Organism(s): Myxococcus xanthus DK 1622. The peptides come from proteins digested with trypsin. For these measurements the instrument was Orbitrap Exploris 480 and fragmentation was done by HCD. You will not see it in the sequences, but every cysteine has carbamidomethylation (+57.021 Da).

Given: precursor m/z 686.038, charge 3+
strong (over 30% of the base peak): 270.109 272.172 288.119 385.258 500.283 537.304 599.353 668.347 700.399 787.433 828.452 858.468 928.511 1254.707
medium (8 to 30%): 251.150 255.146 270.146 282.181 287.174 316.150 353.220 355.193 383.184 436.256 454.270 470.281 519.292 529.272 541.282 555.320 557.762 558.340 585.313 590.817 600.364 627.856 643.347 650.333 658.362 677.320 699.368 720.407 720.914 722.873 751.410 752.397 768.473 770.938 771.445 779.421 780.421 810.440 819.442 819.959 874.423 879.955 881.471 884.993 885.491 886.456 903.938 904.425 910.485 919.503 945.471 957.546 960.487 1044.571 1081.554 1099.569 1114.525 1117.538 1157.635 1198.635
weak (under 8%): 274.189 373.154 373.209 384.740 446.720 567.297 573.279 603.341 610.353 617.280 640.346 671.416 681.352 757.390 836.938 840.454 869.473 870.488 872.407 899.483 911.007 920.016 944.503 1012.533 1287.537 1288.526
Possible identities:
1. AESIDTGKPLSVASTVDIPR (prob. 99%)
Modifications: none
Elemental formula: C88H150N24O32
Matched intensity: 56%
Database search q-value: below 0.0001
Protein's organism: Myxococcus xanthus
Neutral mass: 2055.092 Da
Residues whose order the peaks leave open: A1-E2, G7-K8, P9-L10, P19-R20
Interpreted peaks: y2-NH3 255.146; b3-H2O 270.109; y2 272.172; internal-TGK 287.174; b3 288.119; internal-SID 316.150; y3 385.258; y4 500.283; b11-H2O++ 541.282; b12-H2O++ 590.817; y5 599.353; b6 617.280; y12++ 627.856; y6 700.399; y15++ 770.938; y15++ isotope 771.445; y7 787.433; y16-H2O++ 819.442; y16++ 828.452; y8-H2O 840.454; y8 858.468; y17++ 884.993; y17++ isotope 885.491; y18-H2O++ 919.503; y18++ 928.511; y9 957.546; b10 1012.533; y10 1044.571; b11-H2O 1081.554; b11 1099.569; b12 1198.635; y12 1254.707